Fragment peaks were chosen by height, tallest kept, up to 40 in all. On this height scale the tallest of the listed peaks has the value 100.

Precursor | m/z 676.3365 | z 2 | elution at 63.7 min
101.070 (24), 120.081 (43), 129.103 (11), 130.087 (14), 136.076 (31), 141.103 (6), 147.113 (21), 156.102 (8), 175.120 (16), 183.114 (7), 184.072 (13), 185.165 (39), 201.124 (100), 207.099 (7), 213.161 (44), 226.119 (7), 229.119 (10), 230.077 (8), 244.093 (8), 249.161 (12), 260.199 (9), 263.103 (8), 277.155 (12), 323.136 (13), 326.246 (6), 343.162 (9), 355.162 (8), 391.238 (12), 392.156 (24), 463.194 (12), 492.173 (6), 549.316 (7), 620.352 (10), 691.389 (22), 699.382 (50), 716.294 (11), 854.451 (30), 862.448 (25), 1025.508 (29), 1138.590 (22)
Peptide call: DIQDFDNIMIK
Assignment confidence: 90%
Chemical formula: C59H94N14O20S; Monoisotopic mass: 1350.6490 Da; Share of listed intensity explained: 39%; Backbone bonds with an ion: 4 of 10; Neutral mass: 1350.658 Da; Order not fixed by the main ion series: D1-I2, Q3-I8
Peak annotations: 101.070 -> Q immonium, 120.081 -> F immonium, 129.103 -> y1-H2O, 130.087 -> y1-NH3, 147.113 -> y1, 201.124 -> a2, 229.119 -> b2, 260.199 -> y2, 343.162 -> internal DNI, 391.238 -> y3, 492.173 -> internal DFDN, 716.294 -> b6-H2O, 862.448 -> y7-H2O
Likely interfering peptide: LVLYYPQEIGR, 2+, precursor 675.88. Ions: 175.120 -> y1, 213.161 -> b2, 326.246 -> b3, 699.382 -> y6, 1025.508 -> y8, 1138.590 -> y9

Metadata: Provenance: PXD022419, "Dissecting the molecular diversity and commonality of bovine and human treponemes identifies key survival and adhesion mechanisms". Protein cleavage by trypsin. Note that the instrument was Q Exactive.